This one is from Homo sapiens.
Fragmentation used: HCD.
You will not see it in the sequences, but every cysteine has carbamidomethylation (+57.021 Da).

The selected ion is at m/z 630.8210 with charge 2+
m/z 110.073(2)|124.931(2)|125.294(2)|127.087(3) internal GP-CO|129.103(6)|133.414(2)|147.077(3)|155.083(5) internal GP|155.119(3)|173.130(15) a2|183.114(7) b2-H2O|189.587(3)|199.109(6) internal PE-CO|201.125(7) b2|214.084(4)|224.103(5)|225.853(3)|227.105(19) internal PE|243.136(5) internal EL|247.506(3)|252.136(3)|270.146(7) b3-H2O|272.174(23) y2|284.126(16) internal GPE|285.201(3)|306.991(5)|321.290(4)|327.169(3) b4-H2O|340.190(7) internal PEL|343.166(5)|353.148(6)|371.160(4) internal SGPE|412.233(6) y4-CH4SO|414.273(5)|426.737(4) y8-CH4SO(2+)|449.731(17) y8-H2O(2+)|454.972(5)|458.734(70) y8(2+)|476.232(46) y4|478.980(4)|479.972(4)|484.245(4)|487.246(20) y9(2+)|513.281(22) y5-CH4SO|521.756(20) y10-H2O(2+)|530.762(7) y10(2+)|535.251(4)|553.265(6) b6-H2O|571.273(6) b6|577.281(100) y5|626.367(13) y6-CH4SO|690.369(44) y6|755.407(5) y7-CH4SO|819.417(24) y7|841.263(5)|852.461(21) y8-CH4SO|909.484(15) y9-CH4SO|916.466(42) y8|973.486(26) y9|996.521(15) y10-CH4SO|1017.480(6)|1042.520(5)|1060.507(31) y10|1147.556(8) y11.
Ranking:
  LSSGPELTGM[Oxidation]PR | 99%
Mods: oxidation on M10 | Formula: C52H89N15O19S | Taxon: Homo sapiens | Precursor neutral mass: 1259.627 Da | Order not shown by the fragments: G9-M10, P11-R12